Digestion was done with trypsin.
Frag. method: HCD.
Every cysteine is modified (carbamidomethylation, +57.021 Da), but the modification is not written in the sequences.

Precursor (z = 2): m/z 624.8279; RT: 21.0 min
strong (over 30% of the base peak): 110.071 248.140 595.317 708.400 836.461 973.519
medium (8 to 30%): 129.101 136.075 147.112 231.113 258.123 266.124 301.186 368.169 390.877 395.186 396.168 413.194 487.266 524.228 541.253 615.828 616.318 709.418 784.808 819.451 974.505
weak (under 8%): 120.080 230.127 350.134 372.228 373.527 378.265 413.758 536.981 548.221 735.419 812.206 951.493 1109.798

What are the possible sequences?
QFHQLYREK
Probability correct: 0.99

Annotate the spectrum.
  147.11 y1
  595.32 y4
  708.40 y5
  836.46 y6
  487.27 y7^2+
  413.19 b3
  541.25 b4
  973.52 b7
  129.10 y1-H2O
  819.45 y6-NH3
  258.12 b2-H2O
  395.19 b3-H2O
  396.17 b3-NH3
  524.23 b4-NH3
  248.14 a2
  615.83 precursor-H2O^2+
  616.32 precursor-NH3^2+
  266.12 internal HQ
  110.07 immonium H
  120.08 immonium F
  136.08 immonium Y

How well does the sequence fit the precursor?
The calculated m/z comes out at 624.8278, for an error of +0.1 ppm.